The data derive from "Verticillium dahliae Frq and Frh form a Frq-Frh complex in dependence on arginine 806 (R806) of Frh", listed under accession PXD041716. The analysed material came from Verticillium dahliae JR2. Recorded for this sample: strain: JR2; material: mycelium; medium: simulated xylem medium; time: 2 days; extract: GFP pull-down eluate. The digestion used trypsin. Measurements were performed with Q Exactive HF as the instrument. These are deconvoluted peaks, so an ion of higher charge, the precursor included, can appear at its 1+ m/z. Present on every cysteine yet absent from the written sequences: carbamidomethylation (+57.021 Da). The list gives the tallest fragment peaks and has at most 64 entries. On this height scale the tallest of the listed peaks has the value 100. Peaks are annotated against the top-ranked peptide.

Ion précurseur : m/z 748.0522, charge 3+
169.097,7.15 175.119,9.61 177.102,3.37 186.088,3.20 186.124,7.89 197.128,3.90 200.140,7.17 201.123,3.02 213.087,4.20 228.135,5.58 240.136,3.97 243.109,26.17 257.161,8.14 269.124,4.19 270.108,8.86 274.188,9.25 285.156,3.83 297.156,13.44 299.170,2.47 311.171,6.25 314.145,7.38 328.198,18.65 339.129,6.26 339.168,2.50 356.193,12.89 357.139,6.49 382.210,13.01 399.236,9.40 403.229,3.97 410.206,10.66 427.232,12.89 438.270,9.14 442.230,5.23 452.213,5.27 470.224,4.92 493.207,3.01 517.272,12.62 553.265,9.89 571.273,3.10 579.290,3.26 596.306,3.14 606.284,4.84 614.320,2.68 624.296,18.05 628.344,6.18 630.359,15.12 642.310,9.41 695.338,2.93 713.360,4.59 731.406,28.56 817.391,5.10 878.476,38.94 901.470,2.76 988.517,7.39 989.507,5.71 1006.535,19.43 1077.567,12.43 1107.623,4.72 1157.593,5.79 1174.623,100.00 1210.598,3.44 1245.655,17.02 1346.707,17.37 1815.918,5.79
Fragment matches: y1+ at 175.12 | y2+ at 274.19 | y3+ at 403.23 | y4+ at 517.27 | y5+ at 630.36 | y6+ at 731.41 | y7+ at 878.48 | y8+ at 1006.54 | y9+ at 1077.57 | y10+ at 1174.62 | y11+ at 1245.66 | y12+ at 1346.71 | y17+ at 1815.92 | b3+ at 243.11 | b4+ at 356.19 | b5+ at 427.23 | y2-NH3+ at 257.16 | y8-H2O+ at 988.52 | y8-NH3+ at 989.51 | y10-NH3+ at 1157.59 | b4-NH3+ at 339.17 | b5-NH3+ at 410.21 | a4+ at 328.20 | a5+ at 399.24 | internal-AP at 169.10 | internal-AN at 186.09 | internal-NI-CO at 200.14 | internal-SL at 201.12 | internal-PD at 213.09 | internal-NI at 228.14 | internal-APA at 240.14 | internal-PDG at 270.11 | internal-PAQ at 297.16 | internal-ANI at 299.17 | internal-PDGS at 357.14 | internal-PDGSL at 470.22 | internal-PDGSLT at 571.27
Top hit: GANIAPDGSLTAPAQFTLNEVR 0.99
Molecular formula: C97H156N28O33; Precursor mass error: -1.9 ppm; Share of listed intensity explained: 75%; Bond coverage: 15 of 21; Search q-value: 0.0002; Protein match: Nucleolar protein 58 (BJF96_g482, A0A2J8EIN3); Organism: Verticillium dahliae; Precursor neutral mass: 2241.135 Da; Order not shown by the fragments: G1-N3, P6-L10